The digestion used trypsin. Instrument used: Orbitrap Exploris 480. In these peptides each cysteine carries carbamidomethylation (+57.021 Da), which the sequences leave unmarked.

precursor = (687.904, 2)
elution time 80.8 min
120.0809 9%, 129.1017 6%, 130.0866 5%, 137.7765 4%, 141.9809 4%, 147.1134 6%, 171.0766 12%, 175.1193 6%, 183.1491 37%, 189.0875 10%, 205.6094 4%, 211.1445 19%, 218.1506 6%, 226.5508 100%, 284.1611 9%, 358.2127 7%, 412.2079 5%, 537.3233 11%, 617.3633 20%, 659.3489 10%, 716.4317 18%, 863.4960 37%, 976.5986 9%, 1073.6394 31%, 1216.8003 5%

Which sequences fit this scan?
STLPIFVSAAGLAK (0.99)

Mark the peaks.
- imm F, 120.0809
- y1-H2O, 129.1017
- y1-NH3, 130.0866
- y1, 147.1134
- b2-H2O, 171.0766
- int LP-CO, 183.1491
- b2, 189.0875
- int LP, 211.1445
- y2, 218.1506
- b3-H2O, 284.1611
- int PIF, 358.2127
- y11++, 537.3233
- y7, 617.3633
- y8, 716.4317
- y9, 863.4960
- y11, 1073.6394

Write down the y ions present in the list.
y1, y2, y7, y8, y9 and y11.

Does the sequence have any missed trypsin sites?
It has none.